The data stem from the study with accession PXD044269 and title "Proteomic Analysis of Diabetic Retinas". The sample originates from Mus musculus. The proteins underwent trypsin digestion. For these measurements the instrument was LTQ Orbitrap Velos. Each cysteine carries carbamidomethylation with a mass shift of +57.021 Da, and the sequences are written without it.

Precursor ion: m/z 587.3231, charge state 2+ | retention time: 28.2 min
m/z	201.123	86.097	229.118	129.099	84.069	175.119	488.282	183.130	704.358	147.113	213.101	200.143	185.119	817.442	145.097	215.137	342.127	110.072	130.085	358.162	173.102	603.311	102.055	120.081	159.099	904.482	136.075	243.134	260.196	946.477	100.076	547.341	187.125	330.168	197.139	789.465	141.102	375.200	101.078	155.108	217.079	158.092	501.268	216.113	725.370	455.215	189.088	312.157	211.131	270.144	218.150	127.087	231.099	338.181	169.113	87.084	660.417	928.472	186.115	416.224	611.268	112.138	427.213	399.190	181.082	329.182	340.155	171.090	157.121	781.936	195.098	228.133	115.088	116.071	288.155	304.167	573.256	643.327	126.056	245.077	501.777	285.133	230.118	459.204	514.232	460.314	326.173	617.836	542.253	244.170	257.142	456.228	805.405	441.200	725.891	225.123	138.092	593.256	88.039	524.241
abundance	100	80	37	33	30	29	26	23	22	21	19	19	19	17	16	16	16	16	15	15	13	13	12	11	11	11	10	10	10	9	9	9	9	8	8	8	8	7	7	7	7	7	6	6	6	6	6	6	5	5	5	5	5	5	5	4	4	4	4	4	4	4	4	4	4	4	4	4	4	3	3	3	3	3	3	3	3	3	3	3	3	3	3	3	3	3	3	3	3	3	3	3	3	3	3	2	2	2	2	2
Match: ATPDEISSILK (confident)
Mods: none
Formula: C51H88N12O19
Bond coverage: 7 of 10
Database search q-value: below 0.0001
Species: Mus musculus
Observed mass: 1172.632 Da
Residues whose order the peaks leave open: A1-P3, S8-I9
Ion assignments:
- Imm-L/I, 86.097
- Imm-D, 88.039
- Imm-E, 102.055
- y1-17, 130.085
- a2, 145.097
- y1, 147.113
- y2, 260.196
- b3, 270.144
- y4, 460.314
- y5, 547.341
- y6, 660.417
- y7, 789.465
- y8, 904.482
Likely interfering peptide: DLELTDLAER [z=2] - y1 175.119, b2 229.118, b3 358.162, y3 375.200, y4 488.282, y5 603.311, y6 704.358, y7 817.442, y8 946.477